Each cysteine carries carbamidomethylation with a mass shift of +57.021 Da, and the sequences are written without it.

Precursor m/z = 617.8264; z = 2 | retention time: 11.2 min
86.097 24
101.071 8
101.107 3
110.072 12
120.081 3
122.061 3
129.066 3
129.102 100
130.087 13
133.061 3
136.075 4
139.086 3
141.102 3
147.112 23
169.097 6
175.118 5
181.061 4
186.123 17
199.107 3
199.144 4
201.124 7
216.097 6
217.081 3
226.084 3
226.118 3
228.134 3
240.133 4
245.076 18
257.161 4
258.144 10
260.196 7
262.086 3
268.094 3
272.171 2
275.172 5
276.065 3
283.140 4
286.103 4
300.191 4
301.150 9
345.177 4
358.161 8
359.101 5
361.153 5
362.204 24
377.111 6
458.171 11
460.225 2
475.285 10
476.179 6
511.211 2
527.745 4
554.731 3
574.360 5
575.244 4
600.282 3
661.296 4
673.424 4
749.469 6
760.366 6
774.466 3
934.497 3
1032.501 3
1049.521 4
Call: GKDCTVVISQK, 0.99
Chemical formula: C51H91N15O18S | Cleavages seen: 9 of 10 | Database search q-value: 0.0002 | Precursor neutral mass: 1233.638 Da
What each peak is:
147.112	y1
275.172	y2
362.204	y3
475.285	y4
574.360	y5
673.424	y6
774.466	y7
934.497	y8
1049.521	y9
186.123	b2
301.150	b3
661.296	b6
760.366	b7
129.102	y1-H2O
130.087	y1-NH3
257.161	y2-H2O
258.144	y2-NH3
345.177	y3-NH3
1032.501	y9-NH3
169.097	b2-NH3
283.140	b3-H2O
300.191	int. TVV
359.101	int. DCT-H2O
361.153	int. CTV
377.111	int. DCT
460.225	int. CTVV
476.179	int. DCTV
86.097	immonium L/I
101.071	immonium Q
101.107	immonium K

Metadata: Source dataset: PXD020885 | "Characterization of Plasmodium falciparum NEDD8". Species: Saccharomyces cerevisiae. Sample conditions: strain: BY4741; material: anti-HA immunoprecipitate of cell lysate; genotype: rub1 deletion expressing HA-tagged P. falciparum NEDD8; treatment: anti-HA immunoprecipitation; medium: YPD; extract: in-gel tryptic digest. The protein sample was treated with trypsin for digestion. Recorded with HCD fragmentation (instrument: Q Exactive HF).